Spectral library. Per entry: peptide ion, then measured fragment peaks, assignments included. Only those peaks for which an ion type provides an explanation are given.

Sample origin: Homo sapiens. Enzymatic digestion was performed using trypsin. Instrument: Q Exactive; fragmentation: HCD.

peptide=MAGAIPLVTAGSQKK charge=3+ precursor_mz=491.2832
productMz: 129.103, ab: 1000, ann: y1-H2O
productMz: 130.086, ab: 165, ann: y1-NH3
productMz: 147.113, ab: 298, ann: y1
productMz: 175.090, ab: 702, ann: a2
productMz: 200.103, ab: 289, ann: AGA internal
productMz: 203.085, ab: 233, ann: b2
productMz: 242.151, ab: 112, ann: GAI internal
productMz: 260.107, ab: 171, ann: b3
productMz: 310.212, ab: 353, ann: PLV internal
productMz: 331.143, ab: 228, ann: b4
productMz: 360.202, ab: 224, ann: y7 2+
productMz: 416.231, ab: 93, ann: a5
productMz: 444.230, ab: 223, ann: b5
productMz: 514.810, ab: 639, ann: y10 2+
productMz: 541.280, ab: 153, ann: b6
productMz: 547.322, ab: 355, ann: y5
productMz: 618.359, ab: 347, ann: y6
productMz: 654.362, ab: 110, ann: b7
productMz: 719.406, ab: 801, ann: y7
productMz: 818.474, ab: 535, ann: y8
productMz: 931.553, ab: 147, ann: y9
productMz: 1028.612, ab: 882, ann: y10
Estimated probability: 0.99

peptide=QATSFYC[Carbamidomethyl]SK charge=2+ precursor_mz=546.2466
productMz: 129.103, ab: 1000, ann: y1-H2O
productMz: 130.087, ab: 271, ann: y1-NH3
productMz: 133.043, ab: 176, ann: imm. C(cam)
productMz: 136.076, ab: 576, ann: imm. Y
productMz: 147.113, ab: 283, ann: y1
productMz: 155.082, ab: 530, ann: AT-H2O internal
productMz: 172.108, ab: 243, ann: a2
productMz: 173.092, ab: 184, ann: AT internal
productMz: 182.092, ab: 387, ann: b2-H2O
productMz: 183.077, ab: 263, ann: b2-NH3
productMz: 200.103, ab: 132, ann: b2
productMz: 207.113, ab: 152, ann: SF-CO internal
productMz: 216.136, ab: 135, ann: y2-H2O
productMz: 234.145, ab: 497, ann: y2
productMz: 235.107, ab: 111, ann: SF internal
productMz: 283.141, ab: 156, ann: b3-H2O
productMz: 284.124, ab: 128, ann: b3-NH3
productMz: 324.101, ab: 125, ann: YC[Carbamidomethyl] internal
productMz: 394.176, ab: 821, ann: y3
productMz: 517.242, ab: 160, ann: b5-H2O
productMz: 537.239, ab: 515, ann: precursor-H2O 2+
productMz: 557.239, ab: 707, ann: y4
productMz: 680.307, ab: 134, ann: b6-H2O
productMz: 704.305, ab: 482, ann: y5
productMz: 791.339, ab: 414, ann: y6
productMz: 892.385, ab: 326, ann: y7
Estimated probability: 0.99

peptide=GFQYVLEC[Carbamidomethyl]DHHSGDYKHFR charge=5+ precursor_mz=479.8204
productMz: 136.076, ab: 1000, ann: imm. Y
productMz: 175.119, ab: 203, ann: y1
productMz: 177.103, ab: 679, ann: a2
productMz: 205.097, ab: 180, ann: b2
productMz: 215.139, ab: 208, ann: LE-CO internal
productMz: 230.127, ab: 169, ann: y3 2+
productMz: 243.134, ab: 94, ann: LE internal
productMz: 264.134, ab: 157, ann: QY-CO internal
productMz: 275.125, ab: 130, ann: HH internal
productMz: 292.130, ab: 113, ann: QY internal
productMz: 322.188, ab: 145, ann: y2
productMz: 333.156, ab: 211, ann: b3
productMz: 375.706, ab: 368, ann: y5 2+
productMz: 413.126, ab: 72, ann: C[Carbamidomethyl]DH internal
productMz: 459.247, ab: 428, ann: y3
productMz: 496.221, ab: 88, ann: b4
productMz: 505.246, ab: 98, ann: y8 2+
productMz: 520.228, ab: 85, ann: y12 3+
productMz: 520.561, ab: 95, ann: y12 3+ isotope
productMz: 563.239, ab: 131, ann: y13 3+
productMz: 573.775, ab: 139, ann: y9 2+
productMz: 587.343, ab: 72, ann: y4
productMz: 600.935, ab: 120, ann: y14 3+
productMz: 601.269, ab: 152, ann: y14 3+ isotope
productMz: 642.304, ab: 115, ann: y10 2+
productMz: 750.407, ab: 100, ann: y5
productMz: 779.833, ab: 154, ann: y12 2+
productMz: 844.355, ab: 90, ann: y13 2+
productMz: 1009.489, ab: 122, ann: y8
Estimated probability: 0.99